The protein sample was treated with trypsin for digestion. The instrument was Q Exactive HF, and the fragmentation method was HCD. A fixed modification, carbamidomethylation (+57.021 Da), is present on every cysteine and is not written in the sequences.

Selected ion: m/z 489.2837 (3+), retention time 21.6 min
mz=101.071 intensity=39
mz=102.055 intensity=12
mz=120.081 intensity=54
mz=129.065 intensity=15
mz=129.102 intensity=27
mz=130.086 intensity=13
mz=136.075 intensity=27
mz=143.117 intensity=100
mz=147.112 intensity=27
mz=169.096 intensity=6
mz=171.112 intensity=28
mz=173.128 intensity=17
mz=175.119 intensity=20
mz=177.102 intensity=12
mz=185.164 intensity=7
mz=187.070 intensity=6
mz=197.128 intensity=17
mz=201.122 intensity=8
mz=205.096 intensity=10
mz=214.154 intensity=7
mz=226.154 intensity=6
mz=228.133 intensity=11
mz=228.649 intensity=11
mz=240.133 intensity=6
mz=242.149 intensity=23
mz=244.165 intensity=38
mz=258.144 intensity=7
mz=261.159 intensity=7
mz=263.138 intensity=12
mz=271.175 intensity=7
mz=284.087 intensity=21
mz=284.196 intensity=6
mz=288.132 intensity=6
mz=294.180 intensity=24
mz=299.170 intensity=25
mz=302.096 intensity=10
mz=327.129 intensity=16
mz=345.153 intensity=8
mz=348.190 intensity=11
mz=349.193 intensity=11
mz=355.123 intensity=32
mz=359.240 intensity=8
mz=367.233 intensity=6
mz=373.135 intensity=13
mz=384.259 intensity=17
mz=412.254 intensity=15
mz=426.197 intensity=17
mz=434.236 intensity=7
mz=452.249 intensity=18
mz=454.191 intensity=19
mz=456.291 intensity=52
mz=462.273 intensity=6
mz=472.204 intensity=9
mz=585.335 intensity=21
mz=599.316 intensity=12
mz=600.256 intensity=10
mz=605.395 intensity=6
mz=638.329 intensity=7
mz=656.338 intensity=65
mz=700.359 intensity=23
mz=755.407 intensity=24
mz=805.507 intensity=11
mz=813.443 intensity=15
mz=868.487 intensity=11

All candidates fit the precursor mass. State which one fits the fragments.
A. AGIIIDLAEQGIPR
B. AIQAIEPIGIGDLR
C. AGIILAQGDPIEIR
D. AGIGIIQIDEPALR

Answer: D, AGIGIIQIDEPALR. b and y ions matched to peaks: 3 for A, 1 for B, 3 for C and 11 for D.

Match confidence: confident, 99%
Assignments: 456.291 = y4 | 101.071 = a2 | 299.170 = b4 | 700.359 = y6 | 242.149 = b3 | 585.335 = y5 | 175.119 = y1 | 384.259 = a5 | 412.254 = b5 | 129.065 = b2 | 813.443 = y7 | 102.055 = Imm-E | 228.649 = y4 2+ | 228.133 = internal GIG | 359.240 = y3 | 214.154 = a3 | 271.175 = y2-NH3 | 284.196 = internal IGI
Further peaks fit a co-eluting peptide: EGDAVQLVGFGTFK (3+, m/z 489.92): 147.112 = y1 | 187.070 = b2 | 294.180 = y2 | 302.096 = b3 | 373.135 = b4 | 452.249 = y4 | 472.204 = b5 | 599.316 = y5 | 656.338 = y6 | 755.407 = y7 | 868.487 = y8